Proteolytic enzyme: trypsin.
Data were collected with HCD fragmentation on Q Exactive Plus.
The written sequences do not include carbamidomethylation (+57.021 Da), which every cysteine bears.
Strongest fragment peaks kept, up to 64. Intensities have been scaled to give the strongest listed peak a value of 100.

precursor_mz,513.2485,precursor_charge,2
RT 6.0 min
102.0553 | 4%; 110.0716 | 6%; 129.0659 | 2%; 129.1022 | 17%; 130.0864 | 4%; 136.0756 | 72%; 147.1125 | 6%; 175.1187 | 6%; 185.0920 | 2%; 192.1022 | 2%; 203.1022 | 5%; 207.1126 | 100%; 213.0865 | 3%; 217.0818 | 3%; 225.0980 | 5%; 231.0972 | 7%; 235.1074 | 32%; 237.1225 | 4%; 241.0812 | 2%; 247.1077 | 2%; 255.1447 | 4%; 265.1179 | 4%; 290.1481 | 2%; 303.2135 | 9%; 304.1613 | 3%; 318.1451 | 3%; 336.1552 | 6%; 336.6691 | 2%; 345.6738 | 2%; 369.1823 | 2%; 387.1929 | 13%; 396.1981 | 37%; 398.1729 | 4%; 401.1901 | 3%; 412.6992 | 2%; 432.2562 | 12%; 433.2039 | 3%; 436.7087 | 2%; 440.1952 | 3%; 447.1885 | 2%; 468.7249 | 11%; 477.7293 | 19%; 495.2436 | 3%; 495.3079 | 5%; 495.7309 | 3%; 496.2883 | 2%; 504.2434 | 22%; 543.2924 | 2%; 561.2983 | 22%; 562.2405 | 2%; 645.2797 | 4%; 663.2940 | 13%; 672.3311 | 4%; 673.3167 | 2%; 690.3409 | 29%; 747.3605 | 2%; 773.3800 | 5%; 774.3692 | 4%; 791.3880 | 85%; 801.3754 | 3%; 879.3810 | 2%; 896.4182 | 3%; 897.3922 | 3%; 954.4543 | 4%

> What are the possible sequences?
AYTEEERK
Confidence in the match: 99%

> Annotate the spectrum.
* 102.0553 = E immonium
* 129.1022 = y1-H2O
* 130.0864 = y1-NH3
* 136.0756 = Y immonium
* 147.1125 = y1
* 203.1022 = int. TE-CO
* 207.1126 = a2
* 213.0865 = int. TE-H2O
* 231.0972 = int. TE
* 235.1074 = b2
* 237.1225 = int. YT-CO
* 247.1077 = int. YT-H2O
* 265.1179 = int. YT
* 303.2135 = y2
* 318.1451 = b3-H2O
* 336.1552 = b3
* 336.6691 = y5-H2O++
* 345.6738 = y5++
* 387.1929 = y6-H2O++
* 396.1981 = y6++
* 432.2562 = y3
* 440.1952 = b7++
* 447.1885 = b4-H2O
* 468.7249 = y7-H2O++
* 477.7293 = y7++
* 504.2434 = precursor-H2O++
* 543.2924 = y4-H2O
* 561.2983 = y4
* 672.3311 = y5-H2O
* 673.3167 = y5-NH3
* 690.3409 = y5
* 773.3800 = y6-H2O
* 774.3692 = y6-NH3
* 791.3880 = y6
* 879.3810 = b7
* 954.4543 = y7

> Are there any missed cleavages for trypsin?
1 (after R7).

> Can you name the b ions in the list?
b2, b3 and b7.